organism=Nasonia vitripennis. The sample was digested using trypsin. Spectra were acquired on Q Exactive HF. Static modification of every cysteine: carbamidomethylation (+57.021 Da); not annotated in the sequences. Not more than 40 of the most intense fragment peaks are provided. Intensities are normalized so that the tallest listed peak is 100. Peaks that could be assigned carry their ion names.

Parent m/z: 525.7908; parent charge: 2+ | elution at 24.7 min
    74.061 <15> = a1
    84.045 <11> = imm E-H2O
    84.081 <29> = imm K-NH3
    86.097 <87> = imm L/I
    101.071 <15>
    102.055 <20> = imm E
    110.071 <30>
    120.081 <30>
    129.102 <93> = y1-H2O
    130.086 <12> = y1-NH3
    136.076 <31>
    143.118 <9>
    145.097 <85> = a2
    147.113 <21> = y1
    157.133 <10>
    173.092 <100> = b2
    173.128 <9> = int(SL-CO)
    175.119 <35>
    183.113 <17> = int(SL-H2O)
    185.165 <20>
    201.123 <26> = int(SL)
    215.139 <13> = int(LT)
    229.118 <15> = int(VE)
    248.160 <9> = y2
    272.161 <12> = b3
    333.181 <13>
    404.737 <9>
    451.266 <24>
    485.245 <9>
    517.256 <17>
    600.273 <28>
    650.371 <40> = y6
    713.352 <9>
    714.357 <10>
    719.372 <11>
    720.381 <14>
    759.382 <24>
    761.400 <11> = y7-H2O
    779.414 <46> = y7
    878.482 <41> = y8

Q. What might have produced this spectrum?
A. TAVETTSLTK
Match confidence: 90%
Likely co-fragmented peptide: NRVDDLYR [z=2] - 175.12 (y1) | 451.27 (y3) | 485.25 (b4) | 600.27 (b5) | 713.35 (b6)